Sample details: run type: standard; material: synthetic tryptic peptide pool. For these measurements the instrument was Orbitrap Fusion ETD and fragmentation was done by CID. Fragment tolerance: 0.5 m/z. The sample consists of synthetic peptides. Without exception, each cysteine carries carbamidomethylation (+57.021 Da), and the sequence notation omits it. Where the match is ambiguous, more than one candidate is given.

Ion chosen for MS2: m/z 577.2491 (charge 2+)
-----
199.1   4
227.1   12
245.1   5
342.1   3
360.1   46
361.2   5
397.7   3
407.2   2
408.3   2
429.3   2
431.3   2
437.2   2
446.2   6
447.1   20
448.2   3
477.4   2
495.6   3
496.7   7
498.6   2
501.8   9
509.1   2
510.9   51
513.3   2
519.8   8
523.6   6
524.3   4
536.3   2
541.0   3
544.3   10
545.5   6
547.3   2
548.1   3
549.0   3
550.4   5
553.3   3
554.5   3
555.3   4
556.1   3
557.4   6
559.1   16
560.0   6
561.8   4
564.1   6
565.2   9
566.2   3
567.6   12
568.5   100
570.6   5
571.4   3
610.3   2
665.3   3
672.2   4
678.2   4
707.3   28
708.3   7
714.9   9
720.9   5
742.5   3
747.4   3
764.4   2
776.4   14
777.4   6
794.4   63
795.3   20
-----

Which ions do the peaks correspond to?
360.1 [y3 +PED], 447.1 [y4 +S], 610.3 [y5 +Y], 407.2 [b3 +YSR], 544.3 [b4 +H], 707.3 [b5 +Y], 794.4 [b6 +S], 510.9 [b8++ +PE], 245.1 [y2-H2O], 342.1 [y3-H2O], 776.4 [b6-H2O], 501.8 [b8-H2O++], 568.5 [precursor-H2O++], 361.2 [y3 13C], 448.2 [y4 13C], 708.3 [b5 13C], 795.3 [b6 13C]

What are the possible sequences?
YSRHYSPED
ID confidence: 0.99

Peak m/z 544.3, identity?
The ion at m/z 544.3 is b4, corresponding to the first 4 residues (YSRH), charge 1+.